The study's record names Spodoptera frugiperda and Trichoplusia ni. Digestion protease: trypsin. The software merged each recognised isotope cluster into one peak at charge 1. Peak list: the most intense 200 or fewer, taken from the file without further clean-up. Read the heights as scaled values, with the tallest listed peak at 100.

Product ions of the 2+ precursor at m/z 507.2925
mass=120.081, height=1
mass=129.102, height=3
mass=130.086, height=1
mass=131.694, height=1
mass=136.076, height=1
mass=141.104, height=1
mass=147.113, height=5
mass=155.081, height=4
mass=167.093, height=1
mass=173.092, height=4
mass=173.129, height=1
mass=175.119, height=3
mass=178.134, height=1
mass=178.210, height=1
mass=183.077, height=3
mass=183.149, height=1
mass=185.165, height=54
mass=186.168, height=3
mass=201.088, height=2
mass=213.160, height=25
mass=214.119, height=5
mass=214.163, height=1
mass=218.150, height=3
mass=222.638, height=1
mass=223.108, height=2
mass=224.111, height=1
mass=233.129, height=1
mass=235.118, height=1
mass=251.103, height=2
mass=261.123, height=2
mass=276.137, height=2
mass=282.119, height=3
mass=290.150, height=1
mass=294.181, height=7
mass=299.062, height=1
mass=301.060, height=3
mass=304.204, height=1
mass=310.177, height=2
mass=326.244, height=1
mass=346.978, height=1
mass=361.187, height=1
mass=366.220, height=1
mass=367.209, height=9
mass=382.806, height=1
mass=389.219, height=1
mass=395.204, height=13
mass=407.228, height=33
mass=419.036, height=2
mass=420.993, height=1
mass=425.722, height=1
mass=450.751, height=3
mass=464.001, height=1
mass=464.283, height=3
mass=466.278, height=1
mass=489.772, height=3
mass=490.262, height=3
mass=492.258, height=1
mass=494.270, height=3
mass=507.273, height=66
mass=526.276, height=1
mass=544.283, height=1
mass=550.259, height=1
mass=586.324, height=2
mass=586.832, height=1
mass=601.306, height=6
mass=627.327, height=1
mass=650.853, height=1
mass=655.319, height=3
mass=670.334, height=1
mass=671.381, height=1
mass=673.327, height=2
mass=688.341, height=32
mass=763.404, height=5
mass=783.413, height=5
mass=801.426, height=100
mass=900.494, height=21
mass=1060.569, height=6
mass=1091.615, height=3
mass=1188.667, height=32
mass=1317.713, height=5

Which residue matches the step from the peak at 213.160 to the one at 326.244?
The gap equals 113.084 and corresponds to leucine or isoleucine (L/I), which has a residue mass of 113.084.

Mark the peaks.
[(147.113, "y1"), (310.177, "y2"), (407.228, "y3"), (544.283, "y4"), (601.306, "y5"), (688.341, "y6"), (801.426, "y7"), (900.494, "y8"), (450.751, "y8²⁺"), (213.160, "b2"), (326.244, "b3"), (129.102, "y1-H2O"), (130.086, "y1-NH3"), (389.219, "y3-H2O"), (526.276, "y4-H2O"), (670.334, "y6-H2O"), (783.413, "y7-H2O"), (185.165, "a2"), (233.129, "internal PY-CO"), (235.118, "internal HP"), (261.123, "internal PY"), (282.119, "internal SGH"), (395.204, "internal LSGH"), (136.076, "imm(Y)"), (186.168, "a2 13C"), (214.163, "b2 13C")]

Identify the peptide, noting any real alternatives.
IVLSGHPYK - 99%

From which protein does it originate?
Pre-rRNA-processing protein TSR1 homolog (LOC118262148, A0A9R0E2N4, Spodoptera frugiperda), residues 688 to 696; the same sequence is also encoded elsewhere (other genes: 2).

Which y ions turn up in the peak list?
y1, y2, y3, y4, y5, y6, y7 and y8.

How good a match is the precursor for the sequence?
We calculate m/z 507.2926, so the error is -0.1 ppm.

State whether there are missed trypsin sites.
No site was missed.